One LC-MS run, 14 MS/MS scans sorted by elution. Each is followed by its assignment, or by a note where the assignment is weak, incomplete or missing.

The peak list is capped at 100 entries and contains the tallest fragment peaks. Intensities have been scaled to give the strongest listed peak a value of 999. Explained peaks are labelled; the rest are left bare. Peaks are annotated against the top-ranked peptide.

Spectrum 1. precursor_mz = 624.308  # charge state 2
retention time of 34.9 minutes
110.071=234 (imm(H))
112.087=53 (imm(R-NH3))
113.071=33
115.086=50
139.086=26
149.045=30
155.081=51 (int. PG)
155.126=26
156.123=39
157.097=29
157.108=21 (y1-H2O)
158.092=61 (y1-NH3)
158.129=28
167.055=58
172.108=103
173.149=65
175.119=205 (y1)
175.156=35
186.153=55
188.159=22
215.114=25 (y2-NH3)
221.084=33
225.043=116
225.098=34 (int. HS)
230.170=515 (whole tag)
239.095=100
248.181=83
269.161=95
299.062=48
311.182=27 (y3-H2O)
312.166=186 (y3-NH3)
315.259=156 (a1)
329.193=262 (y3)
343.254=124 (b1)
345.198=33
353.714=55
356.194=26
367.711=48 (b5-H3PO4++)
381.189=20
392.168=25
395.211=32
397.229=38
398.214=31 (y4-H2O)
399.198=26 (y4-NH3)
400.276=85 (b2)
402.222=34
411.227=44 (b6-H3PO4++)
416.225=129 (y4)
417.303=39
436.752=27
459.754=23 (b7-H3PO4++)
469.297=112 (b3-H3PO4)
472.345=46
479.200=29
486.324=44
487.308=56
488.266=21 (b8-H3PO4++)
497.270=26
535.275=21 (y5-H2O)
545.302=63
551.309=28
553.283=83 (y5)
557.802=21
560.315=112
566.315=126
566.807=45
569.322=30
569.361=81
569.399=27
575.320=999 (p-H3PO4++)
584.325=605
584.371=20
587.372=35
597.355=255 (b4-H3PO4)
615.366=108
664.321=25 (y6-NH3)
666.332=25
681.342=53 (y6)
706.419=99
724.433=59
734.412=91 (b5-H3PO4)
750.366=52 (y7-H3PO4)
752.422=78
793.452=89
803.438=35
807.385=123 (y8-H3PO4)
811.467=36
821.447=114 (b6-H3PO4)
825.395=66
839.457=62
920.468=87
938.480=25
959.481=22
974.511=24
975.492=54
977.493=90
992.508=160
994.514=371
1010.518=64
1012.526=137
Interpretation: [TMT6plex]-LGS[Phospho]QHSPGR
Est. probability: 99%
Could also be: n/a
Cleavages seen: 7 of 8

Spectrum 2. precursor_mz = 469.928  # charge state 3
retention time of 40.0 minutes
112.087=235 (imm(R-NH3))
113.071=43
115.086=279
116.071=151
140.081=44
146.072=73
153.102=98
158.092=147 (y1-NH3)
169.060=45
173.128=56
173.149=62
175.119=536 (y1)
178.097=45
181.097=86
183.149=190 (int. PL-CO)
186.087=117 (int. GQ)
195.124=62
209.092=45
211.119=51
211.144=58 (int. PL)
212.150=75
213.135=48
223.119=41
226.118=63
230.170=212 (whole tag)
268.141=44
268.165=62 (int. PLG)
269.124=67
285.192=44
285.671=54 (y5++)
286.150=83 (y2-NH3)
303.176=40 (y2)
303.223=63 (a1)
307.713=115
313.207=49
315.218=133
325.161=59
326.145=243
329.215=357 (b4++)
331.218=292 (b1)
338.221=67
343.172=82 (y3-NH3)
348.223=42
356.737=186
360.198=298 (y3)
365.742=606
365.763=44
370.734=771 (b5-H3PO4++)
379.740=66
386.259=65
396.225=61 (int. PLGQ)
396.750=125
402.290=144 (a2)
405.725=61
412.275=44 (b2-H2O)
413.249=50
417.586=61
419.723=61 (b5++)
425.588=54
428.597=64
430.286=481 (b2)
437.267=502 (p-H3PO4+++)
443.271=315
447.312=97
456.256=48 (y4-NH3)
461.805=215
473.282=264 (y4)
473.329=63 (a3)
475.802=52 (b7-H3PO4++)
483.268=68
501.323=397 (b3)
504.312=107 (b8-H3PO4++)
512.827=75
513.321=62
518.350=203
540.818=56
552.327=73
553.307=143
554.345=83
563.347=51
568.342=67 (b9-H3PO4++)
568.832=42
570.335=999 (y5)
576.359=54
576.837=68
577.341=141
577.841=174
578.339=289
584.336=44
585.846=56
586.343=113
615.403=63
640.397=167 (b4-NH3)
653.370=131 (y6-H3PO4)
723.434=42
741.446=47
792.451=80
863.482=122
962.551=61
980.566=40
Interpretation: [TMT6plex]-TVART[Phospho]PLGQR
Est. probability: 99%
Could also be: n/a
Cleavages seen: 9 of 9

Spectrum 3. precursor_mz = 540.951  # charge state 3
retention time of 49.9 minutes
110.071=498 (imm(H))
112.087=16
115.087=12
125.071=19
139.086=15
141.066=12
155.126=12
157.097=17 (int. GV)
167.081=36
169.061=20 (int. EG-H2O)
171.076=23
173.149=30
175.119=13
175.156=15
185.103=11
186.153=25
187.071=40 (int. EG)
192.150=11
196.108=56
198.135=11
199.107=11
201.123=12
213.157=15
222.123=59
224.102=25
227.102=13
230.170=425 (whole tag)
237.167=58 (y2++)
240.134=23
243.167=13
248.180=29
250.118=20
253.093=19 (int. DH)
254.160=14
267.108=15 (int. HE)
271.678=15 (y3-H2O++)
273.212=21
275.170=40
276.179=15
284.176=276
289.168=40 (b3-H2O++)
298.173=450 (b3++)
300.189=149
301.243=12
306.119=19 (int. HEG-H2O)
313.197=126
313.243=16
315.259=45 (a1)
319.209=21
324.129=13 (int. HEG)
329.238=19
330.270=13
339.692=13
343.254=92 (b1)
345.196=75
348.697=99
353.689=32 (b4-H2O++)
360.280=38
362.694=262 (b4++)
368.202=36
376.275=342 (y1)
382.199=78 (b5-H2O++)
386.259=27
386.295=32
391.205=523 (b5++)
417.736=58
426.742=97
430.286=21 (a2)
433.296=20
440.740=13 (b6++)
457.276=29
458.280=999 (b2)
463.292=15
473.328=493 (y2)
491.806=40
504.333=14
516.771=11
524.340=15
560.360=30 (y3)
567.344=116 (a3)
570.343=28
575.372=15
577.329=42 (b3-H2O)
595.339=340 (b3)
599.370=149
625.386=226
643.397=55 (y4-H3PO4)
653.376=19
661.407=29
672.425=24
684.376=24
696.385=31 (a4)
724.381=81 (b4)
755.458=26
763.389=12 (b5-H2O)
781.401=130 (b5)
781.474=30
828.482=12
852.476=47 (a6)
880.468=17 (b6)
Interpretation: [TMT6plex]-LDHEGVT[Phospho]SPK[TMT6plex]
Est. probability: 65%
Could also be: [TMT6plex]-LDHEGVTS[Phospho]PK[TMT6plex] (35%)
Too few site-determining ions to place the modification firmly.

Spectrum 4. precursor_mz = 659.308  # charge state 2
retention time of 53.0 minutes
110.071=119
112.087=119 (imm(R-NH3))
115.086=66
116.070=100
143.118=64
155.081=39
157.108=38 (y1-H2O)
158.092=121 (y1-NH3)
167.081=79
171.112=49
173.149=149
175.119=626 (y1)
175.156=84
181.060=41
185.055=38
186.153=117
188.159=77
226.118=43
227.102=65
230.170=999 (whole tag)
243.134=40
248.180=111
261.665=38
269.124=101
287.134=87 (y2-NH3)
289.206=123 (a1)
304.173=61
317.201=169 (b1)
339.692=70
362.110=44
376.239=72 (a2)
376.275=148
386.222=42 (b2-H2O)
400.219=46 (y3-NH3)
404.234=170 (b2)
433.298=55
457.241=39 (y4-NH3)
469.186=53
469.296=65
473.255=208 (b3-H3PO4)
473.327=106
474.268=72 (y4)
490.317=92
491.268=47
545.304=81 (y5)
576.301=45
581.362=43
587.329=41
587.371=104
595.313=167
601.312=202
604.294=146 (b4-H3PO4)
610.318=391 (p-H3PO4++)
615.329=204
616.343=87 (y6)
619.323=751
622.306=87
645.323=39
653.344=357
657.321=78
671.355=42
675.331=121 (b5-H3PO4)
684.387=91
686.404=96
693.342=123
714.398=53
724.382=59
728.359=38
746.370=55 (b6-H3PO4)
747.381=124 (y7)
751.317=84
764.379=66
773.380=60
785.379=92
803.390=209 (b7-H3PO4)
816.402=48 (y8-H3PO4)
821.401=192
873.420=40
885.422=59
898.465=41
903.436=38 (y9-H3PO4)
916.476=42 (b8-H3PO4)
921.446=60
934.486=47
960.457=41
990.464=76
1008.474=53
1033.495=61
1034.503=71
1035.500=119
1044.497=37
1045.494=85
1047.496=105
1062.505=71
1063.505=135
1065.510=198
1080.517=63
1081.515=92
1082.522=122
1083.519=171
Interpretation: [TMT6plex]-SSS[Phospho]MAAGLER
Est. probability: 98%
Could also be: n/a
Cleavages seen: 7 of 9

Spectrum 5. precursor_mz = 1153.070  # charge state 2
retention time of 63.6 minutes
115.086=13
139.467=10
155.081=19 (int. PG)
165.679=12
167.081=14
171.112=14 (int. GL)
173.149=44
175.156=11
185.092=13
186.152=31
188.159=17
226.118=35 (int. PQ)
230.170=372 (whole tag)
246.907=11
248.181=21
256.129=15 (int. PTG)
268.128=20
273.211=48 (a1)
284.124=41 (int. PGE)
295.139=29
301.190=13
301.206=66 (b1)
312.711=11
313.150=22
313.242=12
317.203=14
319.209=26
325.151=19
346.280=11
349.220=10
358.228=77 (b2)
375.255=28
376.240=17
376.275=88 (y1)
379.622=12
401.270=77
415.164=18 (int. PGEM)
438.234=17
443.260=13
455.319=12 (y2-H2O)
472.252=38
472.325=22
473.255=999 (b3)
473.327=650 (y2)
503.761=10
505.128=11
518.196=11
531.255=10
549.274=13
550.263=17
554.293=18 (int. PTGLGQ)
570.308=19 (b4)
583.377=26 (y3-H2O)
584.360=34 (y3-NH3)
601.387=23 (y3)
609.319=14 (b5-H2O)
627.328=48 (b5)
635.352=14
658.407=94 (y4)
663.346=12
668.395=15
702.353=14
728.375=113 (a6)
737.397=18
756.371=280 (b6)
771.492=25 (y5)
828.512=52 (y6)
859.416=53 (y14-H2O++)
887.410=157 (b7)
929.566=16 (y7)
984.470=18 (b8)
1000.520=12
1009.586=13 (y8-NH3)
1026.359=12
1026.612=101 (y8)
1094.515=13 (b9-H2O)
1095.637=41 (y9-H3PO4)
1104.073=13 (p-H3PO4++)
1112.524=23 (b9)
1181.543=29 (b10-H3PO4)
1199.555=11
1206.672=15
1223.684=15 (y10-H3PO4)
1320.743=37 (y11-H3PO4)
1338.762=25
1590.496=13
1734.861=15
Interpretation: [TMT6plex]-AGDPGEMPQS[Phospho]PTGLGQPK[TMT6plex]
Est. probability: 99%
Could also be: n/a
Cleavages seen: 17 of 17

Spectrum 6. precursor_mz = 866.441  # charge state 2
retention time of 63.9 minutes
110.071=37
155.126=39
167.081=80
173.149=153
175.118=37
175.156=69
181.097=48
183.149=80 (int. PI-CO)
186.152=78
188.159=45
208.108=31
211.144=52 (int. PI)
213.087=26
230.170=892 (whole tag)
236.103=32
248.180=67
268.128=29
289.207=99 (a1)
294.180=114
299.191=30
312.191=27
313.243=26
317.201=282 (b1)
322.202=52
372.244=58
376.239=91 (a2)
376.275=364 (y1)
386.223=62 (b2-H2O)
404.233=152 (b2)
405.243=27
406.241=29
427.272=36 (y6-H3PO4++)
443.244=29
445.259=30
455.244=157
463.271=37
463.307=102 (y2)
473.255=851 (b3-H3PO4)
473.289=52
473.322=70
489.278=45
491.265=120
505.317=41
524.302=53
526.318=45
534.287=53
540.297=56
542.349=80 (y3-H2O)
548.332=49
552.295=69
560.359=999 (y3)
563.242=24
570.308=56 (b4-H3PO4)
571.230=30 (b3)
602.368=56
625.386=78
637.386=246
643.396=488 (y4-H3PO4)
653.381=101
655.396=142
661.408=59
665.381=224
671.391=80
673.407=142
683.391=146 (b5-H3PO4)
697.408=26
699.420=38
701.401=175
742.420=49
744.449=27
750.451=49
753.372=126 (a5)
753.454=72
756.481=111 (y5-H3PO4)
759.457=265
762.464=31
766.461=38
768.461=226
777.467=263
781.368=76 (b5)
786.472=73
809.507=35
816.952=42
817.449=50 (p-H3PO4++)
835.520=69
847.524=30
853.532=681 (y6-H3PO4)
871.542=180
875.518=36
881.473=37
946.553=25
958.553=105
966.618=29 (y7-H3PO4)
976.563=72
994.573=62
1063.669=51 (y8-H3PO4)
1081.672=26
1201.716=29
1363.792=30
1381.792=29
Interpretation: [TMT6plex]-SSS[Phospho]PIPLT[Phospho]PSK[TMT6plex]
Est. probability: 98%
Could also be: n/a
Cleavages seen: 7 of 10

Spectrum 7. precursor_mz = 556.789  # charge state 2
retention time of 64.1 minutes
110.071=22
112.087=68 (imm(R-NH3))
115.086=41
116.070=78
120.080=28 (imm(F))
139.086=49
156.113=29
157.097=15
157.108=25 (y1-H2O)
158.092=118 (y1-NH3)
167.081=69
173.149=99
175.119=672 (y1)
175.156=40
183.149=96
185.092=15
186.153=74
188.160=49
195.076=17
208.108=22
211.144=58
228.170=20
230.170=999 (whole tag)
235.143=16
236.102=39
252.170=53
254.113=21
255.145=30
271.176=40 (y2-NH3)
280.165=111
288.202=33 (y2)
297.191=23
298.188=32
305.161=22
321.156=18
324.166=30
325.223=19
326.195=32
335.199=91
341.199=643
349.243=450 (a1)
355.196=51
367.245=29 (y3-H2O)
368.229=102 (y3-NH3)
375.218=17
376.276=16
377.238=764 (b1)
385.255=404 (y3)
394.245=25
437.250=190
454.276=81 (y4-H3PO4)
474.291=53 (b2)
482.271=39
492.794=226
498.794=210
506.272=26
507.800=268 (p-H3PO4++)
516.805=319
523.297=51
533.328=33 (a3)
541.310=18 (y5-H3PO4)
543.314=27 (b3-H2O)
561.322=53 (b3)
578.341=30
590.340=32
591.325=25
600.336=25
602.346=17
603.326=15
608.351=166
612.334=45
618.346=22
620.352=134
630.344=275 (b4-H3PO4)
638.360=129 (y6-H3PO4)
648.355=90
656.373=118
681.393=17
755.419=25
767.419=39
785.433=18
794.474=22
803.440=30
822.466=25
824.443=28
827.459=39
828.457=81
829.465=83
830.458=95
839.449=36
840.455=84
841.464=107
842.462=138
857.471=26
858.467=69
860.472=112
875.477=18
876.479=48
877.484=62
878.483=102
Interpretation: [TMT6plex]-FPSS[Phospho]PLR
Est. probability: 99%
Could also be: n/a
Cleavages seen: 6 of 6

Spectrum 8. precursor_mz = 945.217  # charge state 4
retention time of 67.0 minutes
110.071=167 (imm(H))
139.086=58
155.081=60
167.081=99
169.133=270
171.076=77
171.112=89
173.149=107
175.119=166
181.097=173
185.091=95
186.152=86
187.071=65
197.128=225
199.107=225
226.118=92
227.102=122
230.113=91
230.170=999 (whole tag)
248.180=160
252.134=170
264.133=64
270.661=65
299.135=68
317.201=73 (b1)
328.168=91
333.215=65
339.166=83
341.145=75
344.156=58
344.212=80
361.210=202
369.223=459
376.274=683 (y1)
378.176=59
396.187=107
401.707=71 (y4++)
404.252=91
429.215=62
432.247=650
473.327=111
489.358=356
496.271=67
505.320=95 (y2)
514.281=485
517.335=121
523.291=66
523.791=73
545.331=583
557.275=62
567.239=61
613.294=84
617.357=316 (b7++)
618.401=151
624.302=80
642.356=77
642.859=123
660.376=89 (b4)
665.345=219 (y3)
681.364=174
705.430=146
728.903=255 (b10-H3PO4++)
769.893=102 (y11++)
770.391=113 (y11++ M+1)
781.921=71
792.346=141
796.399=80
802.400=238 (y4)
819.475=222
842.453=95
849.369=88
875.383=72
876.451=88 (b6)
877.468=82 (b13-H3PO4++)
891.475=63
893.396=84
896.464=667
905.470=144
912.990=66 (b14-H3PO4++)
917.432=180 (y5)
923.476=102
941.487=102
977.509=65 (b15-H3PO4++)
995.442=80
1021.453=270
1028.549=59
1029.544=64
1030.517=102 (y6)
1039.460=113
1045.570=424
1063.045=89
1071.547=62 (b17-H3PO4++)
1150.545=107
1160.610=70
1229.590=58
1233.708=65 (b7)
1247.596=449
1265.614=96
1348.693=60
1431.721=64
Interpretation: [TMT6plex]-STLESEK[TMT6plex]PGS[Phospho]PEAAETSPPSNIIDHC[Carbamidomethyl]EK[TMT6plex]
Est. probability: 99%
Could also be: n/a
Cleavages seen: 11 of 27

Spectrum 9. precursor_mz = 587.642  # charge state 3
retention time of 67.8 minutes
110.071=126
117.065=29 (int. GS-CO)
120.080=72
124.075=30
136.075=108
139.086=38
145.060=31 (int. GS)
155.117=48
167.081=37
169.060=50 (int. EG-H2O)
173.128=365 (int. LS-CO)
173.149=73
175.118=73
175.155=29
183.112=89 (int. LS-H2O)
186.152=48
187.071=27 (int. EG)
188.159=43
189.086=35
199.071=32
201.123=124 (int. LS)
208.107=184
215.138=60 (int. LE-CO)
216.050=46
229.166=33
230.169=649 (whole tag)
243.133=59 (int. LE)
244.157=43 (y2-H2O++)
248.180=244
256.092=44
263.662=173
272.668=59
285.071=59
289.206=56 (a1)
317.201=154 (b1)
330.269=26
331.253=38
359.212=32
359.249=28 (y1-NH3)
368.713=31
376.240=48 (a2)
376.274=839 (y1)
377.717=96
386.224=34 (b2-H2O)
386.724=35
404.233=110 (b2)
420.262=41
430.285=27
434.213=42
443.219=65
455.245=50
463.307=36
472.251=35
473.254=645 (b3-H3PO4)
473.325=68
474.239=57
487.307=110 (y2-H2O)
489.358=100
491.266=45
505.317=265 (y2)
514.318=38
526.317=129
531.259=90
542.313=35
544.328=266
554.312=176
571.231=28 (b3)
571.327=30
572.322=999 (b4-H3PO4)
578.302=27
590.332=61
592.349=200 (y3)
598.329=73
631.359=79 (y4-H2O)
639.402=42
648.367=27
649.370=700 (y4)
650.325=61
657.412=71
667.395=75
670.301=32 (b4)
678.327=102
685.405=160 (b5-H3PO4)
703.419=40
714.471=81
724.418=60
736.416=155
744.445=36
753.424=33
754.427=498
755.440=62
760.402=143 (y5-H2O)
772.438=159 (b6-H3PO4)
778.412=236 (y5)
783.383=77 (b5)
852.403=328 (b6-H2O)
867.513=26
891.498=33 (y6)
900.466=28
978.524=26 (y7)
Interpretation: [TMT6plex]-SSS[Phospho]VLSLEGSEK[TMT6plex]
Est. probability: 95%
Could also be: n/a
Cleavages seen: 11 of 11

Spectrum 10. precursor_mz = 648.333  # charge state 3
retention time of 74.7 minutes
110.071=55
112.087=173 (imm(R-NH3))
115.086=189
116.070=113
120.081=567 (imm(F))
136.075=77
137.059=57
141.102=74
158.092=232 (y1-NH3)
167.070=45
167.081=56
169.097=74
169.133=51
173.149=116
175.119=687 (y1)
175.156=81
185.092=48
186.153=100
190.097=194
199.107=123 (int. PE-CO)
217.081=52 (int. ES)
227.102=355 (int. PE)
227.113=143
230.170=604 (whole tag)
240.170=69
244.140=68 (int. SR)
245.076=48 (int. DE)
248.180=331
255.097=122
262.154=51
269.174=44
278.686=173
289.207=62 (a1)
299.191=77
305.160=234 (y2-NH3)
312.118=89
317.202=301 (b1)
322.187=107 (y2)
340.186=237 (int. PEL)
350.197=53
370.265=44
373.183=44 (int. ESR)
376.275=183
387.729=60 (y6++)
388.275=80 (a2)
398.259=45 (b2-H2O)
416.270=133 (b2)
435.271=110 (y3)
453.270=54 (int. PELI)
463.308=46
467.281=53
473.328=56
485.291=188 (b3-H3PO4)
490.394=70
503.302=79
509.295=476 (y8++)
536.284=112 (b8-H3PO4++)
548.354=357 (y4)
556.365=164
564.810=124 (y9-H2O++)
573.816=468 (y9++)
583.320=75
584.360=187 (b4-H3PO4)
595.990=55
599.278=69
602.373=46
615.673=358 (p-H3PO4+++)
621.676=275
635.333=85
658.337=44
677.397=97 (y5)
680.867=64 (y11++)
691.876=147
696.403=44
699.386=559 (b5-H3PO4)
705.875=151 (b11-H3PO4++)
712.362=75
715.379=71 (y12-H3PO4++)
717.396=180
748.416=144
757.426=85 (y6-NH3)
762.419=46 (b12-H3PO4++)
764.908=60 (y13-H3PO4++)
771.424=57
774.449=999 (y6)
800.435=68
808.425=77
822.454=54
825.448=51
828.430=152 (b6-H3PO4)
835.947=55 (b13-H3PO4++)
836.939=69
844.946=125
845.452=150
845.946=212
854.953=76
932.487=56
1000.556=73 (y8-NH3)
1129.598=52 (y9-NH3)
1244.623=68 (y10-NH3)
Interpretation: [TMT6plex]-SVS[Phospho]VDESRPELIFR
Est. probability: 99%
Could also be: n/a
Cleavages seen: 11 of 13

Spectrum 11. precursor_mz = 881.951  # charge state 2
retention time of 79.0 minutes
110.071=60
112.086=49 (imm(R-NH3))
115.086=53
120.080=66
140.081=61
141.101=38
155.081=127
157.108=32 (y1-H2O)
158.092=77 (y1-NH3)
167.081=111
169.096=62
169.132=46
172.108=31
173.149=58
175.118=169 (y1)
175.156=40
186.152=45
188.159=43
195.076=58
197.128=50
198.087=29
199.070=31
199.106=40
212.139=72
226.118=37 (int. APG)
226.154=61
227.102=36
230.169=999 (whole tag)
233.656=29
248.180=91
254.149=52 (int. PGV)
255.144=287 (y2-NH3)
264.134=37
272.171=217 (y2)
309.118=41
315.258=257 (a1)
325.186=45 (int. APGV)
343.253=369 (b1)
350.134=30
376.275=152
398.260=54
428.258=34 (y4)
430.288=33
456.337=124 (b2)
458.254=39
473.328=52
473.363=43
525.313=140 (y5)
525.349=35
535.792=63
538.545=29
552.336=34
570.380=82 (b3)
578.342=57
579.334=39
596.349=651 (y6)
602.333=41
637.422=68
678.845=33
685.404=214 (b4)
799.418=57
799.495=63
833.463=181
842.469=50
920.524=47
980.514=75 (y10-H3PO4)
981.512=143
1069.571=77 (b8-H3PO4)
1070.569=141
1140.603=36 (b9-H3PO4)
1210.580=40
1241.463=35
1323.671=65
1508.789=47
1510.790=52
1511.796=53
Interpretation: [TMT6plex]-ILNDLS[Phospho]SDAPGVPR
Est. probability: 65%
Could also be: [TMT6plex]-ILNDLSS[Phospho]DAPGVPR (30%)
Too few site-determining ions to place the modification firmly.

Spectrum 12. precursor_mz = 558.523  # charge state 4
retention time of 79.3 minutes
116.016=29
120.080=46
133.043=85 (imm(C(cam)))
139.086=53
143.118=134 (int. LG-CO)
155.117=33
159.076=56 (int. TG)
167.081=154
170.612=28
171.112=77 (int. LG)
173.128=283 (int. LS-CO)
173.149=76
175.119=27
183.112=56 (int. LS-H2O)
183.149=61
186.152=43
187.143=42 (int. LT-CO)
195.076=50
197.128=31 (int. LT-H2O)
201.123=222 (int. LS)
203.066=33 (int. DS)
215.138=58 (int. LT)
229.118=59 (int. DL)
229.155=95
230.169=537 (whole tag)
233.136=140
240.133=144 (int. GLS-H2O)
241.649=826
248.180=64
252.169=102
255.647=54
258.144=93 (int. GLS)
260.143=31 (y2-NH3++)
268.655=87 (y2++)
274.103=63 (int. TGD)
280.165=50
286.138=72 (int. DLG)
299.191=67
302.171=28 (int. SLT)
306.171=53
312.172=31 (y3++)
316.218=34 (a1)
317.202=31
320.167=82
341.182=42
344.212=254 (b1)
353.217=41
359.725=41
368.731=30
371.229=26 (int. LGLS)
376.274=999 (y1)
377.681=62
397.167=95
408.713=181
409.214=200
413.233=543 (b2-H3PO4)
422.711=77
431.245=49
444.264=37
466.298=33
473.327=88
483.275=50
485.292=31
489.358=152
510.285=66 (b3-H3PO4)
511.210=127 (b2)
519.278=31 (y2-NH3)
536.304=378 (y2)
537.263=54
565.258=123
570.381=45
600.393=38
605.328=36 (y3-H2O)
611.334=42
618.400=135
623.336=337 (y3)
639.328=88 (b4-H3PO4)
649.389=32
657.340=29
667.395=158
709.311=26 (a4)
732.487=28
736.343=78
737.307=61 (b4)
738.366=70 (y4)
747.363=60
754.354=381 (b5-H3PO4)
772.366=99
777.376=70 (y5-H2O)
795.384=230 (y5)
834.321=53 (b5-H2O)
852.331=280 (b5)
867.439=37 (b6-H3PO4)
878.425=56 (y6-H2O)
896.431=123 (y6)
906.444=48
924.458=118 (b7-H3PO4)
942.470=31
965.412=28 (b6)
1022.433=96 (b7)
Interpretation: [TMT6plex]-NS[Phospho]PEDLGLSLTGDSC[Carbamidomethyl]K[TMT6plex]
Est. probability: 99%
Could also be: n/a
Cleavages seen: 12 of 15

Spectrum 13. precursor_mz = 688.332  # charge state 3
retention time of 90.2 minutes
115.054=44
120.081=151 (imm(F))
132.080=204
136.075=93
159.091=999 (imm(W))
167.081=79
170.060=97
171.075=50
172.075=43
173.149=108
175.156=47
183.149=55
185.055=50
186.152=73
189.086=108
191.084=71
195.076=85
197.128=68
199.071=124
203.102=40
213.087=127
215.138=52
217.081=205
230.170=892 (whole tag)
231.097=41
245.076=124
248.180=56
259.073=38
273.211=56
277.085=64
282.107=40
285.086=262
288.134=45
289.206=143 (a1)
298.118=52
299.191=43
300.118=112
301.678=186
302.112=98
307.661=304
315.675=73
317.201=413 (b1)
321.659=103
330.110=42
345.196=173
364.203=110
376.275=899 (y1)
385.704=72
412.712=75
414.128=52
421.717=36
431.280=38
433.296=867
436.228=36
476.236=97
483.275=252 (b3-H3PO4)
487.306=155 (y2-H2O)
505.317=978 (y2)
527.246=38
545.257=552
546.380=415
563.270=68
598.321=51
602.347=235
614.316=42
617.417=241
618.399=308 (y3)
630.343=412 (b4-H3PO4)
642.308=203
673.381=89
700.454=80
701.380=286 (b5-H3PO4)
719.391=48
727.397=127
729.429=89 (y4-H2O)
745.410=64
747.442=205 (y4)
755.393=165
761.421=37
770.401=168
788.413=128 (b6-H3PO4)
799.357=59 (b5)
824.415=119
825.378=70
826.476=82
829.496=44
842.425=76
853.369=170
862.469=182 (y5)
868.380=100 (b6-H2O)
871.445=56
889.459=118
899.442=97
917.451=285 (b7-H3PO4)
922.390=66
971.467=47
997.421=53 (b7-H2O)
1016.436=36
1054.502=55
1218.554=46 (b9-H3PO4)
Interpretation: [TMT6plex]-SPS[Phospho]FASEWDEIEK[TMT6plex]
Est. probability: 98%
Could also be: n/a
Cleavages seen: 7 of 12

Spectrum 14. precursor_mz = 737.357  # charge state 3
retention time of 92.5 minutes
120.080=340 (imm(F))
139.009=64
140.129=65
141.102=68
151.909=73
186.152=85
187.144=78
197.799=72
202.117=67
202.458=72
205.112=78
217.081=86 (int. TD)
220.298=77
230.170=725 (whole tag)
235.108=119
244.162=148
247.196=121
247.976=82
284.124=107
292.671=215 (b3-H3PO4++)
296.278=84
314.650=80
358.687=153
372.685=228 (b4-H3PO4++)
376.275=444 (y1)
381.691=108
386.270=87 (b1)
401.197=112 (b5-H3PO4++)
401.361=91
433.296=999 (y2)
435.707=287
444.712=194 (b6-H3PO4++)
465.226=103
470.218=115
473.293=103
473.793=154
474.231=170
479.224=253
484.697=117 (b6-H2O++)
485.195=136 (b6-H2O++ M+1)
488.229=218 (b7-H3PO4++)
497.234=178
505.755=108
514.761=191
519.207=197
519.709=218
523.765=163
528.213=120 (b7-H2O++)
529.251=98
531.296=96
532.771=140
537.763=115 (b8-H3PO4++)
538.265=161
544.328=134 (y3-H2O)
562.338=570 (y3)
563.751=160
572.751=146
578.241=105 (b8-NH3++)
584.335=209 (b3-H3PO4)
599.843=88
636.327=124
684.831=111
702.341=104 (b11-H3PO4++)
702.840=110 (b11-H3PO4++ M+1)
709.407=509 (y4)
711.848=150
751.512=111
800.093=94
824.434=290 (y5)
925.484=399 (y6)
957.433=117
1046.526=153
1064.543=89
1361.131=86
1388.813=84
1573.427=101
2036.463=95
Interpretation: [TMT6plex]-RES[Phospho]C[Carbamidomethyl]GSSVLTDFEGK[TMT6plex]
Est. probability: 98%
Could also be: n/a
Cleavages seen: 7 of 14

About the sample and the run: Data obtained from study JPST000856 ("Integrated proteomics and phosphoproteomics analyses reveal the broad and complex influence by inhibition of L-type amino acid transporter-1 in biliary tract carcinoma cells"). Organism: Homo sapiens. The sample: strain: HuCCT1; material: biliary tract cancer cells; extract: IMAC phosphopeptide enrichment. Enzyme used for proteolysis: trypsin. Mass spectrometer: Q Exactive.